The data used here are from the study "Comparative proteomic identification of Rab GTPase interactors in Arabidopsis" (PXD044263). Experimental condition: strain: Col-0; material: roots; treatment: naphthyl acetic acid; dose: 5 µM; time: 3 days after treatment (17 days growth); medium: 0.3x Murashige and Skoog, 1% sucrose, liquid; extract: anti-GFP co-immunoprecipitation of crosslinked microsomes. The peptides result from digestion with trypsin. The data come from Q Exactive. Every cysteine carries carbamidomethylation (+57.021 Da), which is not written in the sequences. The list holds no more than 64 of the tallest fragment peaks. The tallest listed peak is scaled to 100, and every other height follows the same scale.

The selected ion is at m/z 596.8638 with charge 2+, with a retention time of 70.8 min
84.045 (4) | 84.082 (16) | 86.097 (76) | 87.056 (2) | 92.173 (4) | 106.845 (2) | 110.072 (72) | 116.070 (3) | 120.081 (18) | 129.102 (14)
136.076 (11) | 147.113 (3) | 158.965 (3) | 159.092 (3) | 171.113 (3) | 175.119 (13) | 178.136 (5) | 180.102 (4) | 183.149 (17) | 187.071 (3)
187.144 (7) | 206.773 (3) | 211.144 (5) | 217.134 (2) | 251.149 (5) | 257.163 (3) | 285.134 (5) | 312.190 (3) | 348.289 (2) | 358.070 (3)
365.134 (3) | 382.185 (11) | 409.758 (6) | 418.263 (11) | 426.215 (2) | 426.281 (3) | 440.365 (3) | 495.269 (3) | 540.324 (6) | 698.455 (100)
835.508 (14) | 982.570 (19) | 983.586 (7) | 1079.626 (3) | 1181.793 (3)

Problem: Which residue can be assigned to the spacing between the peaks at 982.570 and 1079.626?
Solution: Delta = 97.056; match: proline (P) (residue mass 97.053).

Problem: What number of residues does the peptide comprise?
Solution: Number of residues: 10.

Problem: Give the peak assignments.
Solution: 175.119 (y1 +R), 698.455 (y6), 835.508 (y7 +H), 418.263 (y7 2+), 982.570 (y8 +F), 1079.626 (y9 +P), 540.324 (y9 2+), 211.144 (b2 +LP), 495.269 (b4 +FH), 257.163 (y2-NH3), 183.149 (a2), 285.134 (int. FH), 312.190 (int. PIT), 382.185 (int. PFH), 86.097 (Imm-L/I), 110.072 (Imm-H), 120.081 (Imm-F)

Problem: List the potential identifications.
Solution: LPFHPITIVR (99%)